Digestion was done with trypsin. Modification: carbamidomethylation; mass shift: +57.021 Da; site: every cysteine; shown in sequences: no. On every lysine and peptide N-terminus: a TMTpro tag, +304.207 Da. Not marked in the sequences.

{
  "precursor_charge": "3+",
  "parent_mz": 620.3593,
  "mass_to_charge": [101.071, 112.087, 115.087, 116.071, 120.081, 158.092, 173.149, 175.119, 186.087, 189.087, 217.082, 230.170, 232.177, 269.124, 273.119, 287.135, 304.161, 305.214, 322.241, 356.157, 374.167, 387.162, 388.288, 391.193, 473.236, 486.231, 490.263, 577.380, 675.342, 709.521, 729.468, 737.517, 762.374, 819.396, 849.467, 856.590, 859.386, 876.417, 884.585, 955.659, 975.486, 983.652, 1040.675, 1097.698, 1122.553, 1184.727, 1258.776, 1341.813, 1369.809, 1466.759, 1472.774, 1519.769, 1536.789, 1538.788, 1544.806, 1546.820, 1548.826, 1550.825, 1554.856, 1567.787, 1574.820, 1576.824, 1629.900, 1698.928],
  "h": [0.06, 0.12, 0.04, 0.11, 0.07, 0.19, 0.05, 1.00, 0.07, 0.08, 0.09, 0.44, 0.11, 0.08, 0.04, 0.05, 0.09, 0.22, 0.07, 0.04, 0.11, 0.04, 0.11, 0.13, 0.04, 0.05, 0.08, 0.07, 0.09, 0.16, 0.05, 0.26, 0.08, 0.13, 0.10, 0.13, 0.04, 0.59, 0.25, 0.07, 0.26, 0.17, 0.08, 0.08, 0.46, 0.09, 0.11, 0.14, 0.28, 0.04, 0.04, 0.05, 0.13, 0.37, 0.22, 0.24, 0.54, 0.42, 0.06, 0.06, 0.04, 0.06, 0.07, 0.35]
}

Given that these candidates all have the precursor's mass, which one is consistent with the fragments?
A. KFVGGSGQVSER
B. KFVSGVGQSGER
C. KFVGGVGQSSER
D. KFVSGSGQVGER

Candidate A. b and y ions matched: 17 for A, 8 for B, 13 for C and 8 for D.

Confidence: 99%
Assigned peaks:
m/z 175.119: y1
m/z 876.417: y9
m/z 1122.553: y11
m/z 1369.809: b8
m/z 737.517: b1
m/z 975.486: y10
m/z 884.585: b2
m/z 305.214: intact tag
m/z 158.092: y1-NH3
m/z 983.652: b3
m/z 709.521: a1
m/z 1341.813: a8
m/z 391.193: y3
m/z 819.396: y8
m/z 856.590: a2
m/z 112.087: immonium R-NH3
m/z 374.167: y3-NH3
m/z 217.082: int SE
m/z 675.342: y6
m/z 1184.727: b6
m/z 304.161: y2
m/z 1097.698: b5
m/z 490.263: y4
m/z 762.374: y7
m/z 1040.675: b4
m/z 189.087: int SE-CO
m/z 955.659: a3
m/z 120.081: immonium F
m/z 186.087: int GQ
m/z 101.071: immonium Q
m/z 287.135: y2-NH3
m/z 273.119: int SGQ
m/z 859.386: y9-NH3
m/z 473.236: y4-NH3